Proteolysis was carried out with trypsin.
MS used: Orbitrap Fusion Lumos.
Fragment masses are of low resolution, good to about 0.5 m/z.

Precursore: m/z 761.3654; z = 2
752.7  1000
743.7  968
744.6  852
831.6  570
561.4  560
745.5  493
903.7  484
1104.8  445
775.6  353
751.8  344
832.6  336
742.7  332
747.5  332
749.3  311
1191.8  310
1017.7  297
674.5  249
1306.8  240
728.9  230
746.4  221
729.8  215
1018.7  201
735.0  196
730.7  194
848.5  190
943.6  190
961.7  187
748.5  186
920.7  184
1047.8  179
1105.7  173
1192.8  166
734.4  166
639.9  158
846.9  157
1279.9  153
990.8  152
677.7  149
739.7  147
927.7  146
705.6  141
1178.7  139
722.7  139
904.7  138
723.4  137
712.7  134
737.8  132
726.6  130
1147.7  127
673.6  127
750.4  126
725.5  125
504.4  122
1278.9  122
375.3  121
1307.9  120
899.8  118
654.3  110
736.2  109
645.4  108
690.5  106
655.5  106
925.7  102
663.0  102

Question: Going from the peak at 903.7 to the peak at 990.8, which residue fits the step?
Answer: The spacing of 87.1 matches serine (S), whose residue mass is 87.0.

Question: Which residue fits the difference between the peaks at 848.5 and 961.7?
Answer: The gap equals 113.2 and corresponds to leucine or isoleucine (L/I), which has a residue mass of 113.1.

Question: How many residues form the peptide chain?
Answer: A total of 16 residues.

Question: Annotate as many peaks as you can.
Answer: 375.3 y3+; 504.4 y4+ or a6+; 561.4 y5+; 674.5 y6+; 747.5 b9+; 748.5 b9+ M+1; 752.7 prec-H2O++; 775.6 y7+; 848.5 b10+; 903.7 y9+; 904.7 y9+ M+1; 943.6 b11-H2O+; 961.7 b11+; 990.8 y10+; 1047.8 y11+; 1104.8 y12+; 1105.7 y12+ M+1; 1147.7 b13+; 1191.8 y13+; 1192.8 y13+ M+1; 1306.8 y14+; 1307.9 y14+ M+1

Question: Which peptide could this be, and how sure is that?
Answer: SQDSGGSGATLGESLR (prob. 90%)

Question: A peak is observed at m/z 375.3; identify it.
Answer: The peak at m/z 375.3 is y3+: the last 3 residues (SLR), charge 1+.

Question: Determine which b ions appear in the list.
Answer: b9, b10, b11 and b13.

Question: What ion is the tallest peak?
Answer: That's prec-H2O++ at m/z 752.7, in other words the whole peptide after loss of water.

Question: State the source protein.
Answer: HECT-type E3 ubiquitin transferase (UPL1-1, D8T159), residues 2383 to 2398; the same sequence is also encoded elsewhere (other genes: 1).